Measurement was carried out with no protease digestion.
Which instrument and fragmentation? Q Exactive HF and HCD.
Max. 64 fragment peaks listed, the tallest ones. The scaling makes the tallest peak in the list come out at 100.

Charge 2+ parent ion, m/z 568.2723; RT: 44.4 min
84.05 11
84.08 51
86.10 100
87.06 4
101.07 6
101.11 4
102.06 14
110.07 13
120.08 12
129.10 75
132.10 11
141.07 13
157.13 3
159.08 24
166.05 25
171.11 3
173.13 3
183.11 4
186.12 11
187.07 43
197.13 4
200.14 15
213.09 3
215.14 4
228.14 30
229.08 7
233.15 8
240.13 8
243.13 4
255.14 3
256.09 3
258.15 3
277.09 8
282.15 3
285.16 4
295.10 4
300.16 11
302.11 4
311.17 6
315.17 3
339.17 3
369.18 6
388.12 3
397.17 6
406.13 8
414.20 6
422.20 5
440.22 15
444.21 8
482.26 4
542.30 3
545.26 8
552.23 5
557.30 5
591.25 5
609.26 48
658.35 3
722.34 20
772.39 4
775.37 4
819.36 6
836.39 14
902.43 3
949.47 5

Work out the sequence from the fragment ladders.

The neutral mass is 1134.530 Da for the 2+ precursor at m/z 568.2723.

From the C-terminus, the y series, with water plus one proton (19.018) as its origin:
y1 166.05: +147.03 = M(+15.99)
y2 295.10: +129.05 = E
y4 552.23: +257.13 = a gap (could be A + W, or E + K, or R + T, in either order)
y5 609.26: +57.03 = G
y6 722.34: +113.08 = L/I
y7 836.39: +114.05 = N
y8 949.47: +113.08 = L/I
MH+ minus the last y ion: 186.07 = a gap (could be W, or A + D, or E + G, in either order)

b series, read from the N-terminus, beginning at a proton (1.007):
b? 187.07: +186.06 = a gap (could be W, or A + D, or E + G, in either order)
b? 300.16: +113.09 = L/I
b? 414.20: +114.04 = N

Result: <186.06>LNLG<257.13>EM[+15.9949], incomplete where a mass is shown. L stands for leucine or isoleucine, which have the same mass.

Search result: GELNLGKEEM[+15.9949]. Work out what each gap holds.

186.06 = GE (calculated 186.064)
257.13 = KE (calculated 257.138)
Peptide mass: 1134.523 Da (calculated).

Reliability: secure, 99%
Fragment matches: immonium E-H2O at 84.05; immonium K-NH3 at 84.08; immonium L/I at 86.10; immonium N at 87.06; immonium K at 101.11; immonium E at 102.06; a2 at 159.08; y1 at 166.05; internal LG at 171.11; internal GK at 186.12; b2 at 187.07; internal LN-CO at 200.14; internal EL-CO at 215.14; internal LN at 228.14; internal KE-H2O at 240.13; internal EL at 243.13; internal KE at 258.15; y2-H2O at 277.09; b3-H2O at 282.15; internal NLG at 285.16; y2 at 295.10; b3 at 300.16; internal GKE at 315.17; b4-NH3 at 397.17; y3-H2O at 406.13; b4 at 414.20; internal GKEE at 444.21; y5-CH4SO at 545.26; y4 at 552.23; y5-H2O at 591.25; y5 at 609.26; y6-CH4SO at 658.35; y6 at 722.34; y7-CH4SO at 772.39; y7-NH3 at 819.36; y7 at 836.39; y8 at 949.47